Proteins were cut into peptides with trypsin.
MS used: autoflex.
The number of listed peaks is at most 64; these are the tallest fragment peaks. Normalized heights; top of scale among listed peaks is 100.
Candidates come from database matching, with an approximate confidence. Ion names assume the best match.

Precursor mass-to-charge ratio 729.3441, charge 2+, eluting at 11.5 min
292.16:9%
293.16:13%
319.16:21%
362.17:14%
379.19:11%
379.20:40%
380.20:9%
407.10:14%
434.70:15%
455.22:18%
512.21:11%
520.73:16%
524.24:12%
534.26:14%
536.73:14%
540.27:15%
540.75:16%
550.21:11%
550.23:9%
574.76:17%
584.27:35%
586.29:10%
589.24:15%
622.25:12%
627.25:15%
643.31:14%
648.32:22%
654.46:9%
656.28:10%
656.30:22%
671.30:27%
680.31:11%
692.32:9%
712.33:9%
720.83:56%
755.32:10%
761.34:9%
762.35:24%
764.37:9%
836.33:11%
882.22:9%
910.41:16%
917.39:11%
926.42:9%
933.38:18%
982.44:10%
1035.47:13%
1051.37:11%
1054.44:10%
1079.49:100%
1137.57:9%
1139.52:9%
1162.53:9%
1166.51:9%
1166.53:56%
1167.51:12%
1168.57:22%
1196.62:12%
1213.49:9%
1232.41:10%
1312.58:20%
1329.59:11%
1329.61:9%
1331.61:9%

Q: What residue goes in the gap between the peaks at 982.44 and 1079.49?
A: The gap comes to 97.05. The residue that fits is proline (P), residue mass 97.05.

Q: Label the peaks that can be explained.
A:
1079.49  y_10
1166.53  y_11
720.83  prec-NH3++
379.20  b_3
762.35  y_7
648.32  y_6
656.30  b_12++
319.16  y_3
1312.58  y_12-NH3
574.76  y_11-H2O++
520.73  b_9++
362.17  b_3-NH3
512.21  b_9-NH3++
1329.59  y_12
982.44  y_9
1139.52  b_10

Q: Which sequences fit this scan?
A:
1. KYSPGYNTEVGDK (prob. 99%)